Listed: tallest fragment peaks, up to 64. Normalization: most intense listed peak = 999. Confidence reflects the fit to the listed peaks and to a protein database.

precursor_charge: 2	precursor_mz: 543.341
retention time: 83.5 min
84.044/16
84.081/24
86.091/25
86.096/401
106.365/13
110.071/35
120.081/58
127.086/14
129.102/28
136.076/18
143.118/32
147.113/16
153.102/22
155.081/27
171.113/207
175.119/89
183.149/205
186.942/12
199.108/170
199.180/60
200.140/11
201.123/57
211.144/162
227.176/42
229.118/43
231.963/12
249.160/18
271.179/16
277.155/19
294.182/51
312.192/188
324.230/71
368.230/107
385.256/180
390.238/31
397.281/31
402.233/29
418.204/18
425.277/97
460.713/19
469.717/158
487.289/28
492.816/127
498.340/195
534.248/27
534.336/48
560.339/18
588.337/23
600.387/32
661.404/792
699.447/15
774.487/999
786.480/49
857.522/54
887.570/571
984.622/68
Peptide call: TPILYIPLR
Estimated confidence: confident, 99%
Next best: none found
Mods: none | Calculated mass: 1084.6645 Da | Bond coverage: 7 of 8 | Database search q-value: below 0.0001 | From protein: DNA-directed RNA polymerase subunit (POLR1A, S8F472) | Precursor neutral mass: 1084.667 Da | Order taken from the database: P7-L8
Fragment annotation:
175.12,y1 +R
385.26,y3 +PL
498.34,y4 +I
661.40,y5 +Y
774.49,y6 +L
887.57,y7 +I
984.62,y8 +P
492.82,y8^2
199.11,b2 +TP
312.19,b3 +I
425.28,b4 +L
588.34,b5 +Y
271.18,y2-NH3
368.23,y3-NH3
294.18,b3-H2O
171.11,a2
397.28,a4
534.34,p-H2O^2
183.15,internal PI-CO
199.18,internal IL-CO
211.14,internal PI
227.18,internal IL
249.16,internal LY-CO
277.16,internal LY
324.23,internal PIL
390.24,internal ILY
487.29,internal PILY
86.10,imm L/I
136.08,imm Y

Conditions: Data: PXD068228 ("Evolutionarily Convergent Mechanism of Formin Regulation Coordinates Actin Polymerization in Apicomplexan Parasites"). Organism of origin: Toxoplasma gondii ME49. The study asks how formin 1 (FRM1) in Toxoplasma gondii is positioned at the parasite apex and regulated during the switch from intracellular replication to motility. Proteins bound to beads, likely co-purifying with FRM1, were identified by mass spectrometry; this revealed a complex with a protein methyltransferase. Experimental condition: strain: ME49; extract: in-gel tryptic digest. The sample was digested using trypsin. The instrument was Orbitrap Eclipse.